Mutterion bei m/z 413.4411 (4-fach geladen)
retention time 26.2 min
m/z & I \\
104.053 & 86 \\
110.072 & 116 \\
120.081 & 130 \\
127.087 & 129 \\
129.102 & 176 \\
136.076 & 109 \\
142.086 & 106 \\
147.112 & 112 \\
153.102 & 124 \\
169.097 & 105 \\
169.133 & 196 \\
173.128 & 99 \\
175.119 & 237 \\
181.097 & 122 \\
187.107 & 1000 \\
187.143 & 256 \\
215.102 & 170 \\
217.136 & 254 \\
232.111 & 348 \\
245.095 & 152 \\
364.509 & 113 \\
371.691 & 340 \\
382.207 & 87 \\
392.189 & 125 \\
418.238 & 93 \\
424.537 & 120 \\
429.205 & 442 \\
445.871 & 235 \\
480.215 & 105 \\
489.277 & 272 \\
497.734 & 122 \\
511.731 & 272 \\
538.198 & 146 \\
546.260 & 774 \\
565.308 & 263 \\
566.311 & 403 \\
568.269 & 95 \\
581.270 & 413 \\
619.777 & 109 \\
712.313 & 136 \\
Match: DVTPM[Oxidation]PHN[Deamidated]GC[Carbamidomethyl]RPPR
Chance of being right: 98%
Alternatives: -
Mods: oxidation on M5, deamidation on N8 and carbamidomethylation on C10; Chemical formula: C67H107N23O22S2; Calculated mass: 1649.7402 Da; Mass error: -3.0 ppm; Matched intensity: 45%; Backbone bonds with an ion: 8 of 13; Precursor neutral mass: 1649.735 Da; Order not shown by the fragments: D1-V2, G9-P13
Peak identities:
- 104.053: immonium M
- 110.072: immonium H
- 175.119: y1
- 187.107: a2
- 215.102: b2
- 245.095: internal PM[Oxidation]
- 364.509: y9^3+
- 371.691: y6^2+
- 429.205: y7^2+
- 445.871: y11^3+
- 497.734: y8^2+
- 546.260: y9^2+
- 619.777: y10^2+

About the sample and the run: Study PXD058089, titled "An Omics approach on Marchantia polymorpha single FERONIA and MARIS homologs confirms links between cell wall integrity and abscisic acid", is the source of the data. The sample was obtained from Marchantia polymorpha. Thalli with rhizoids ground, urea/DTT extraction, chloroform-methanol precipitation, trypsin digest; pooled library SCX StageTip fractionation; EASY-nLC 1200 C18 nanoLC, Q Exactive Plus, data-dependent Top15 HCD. Sample details: run type: fraction series; material: thallus with rhizoids; pooled conditions: Tak-1, Tak-2, Mpfer-1, Mpmri-1; extract: strong cation exchange fractionation; fraction: SCX fraction 8. Cleaved with trypsin. Acquisition: HCD on Q Exactive Plus.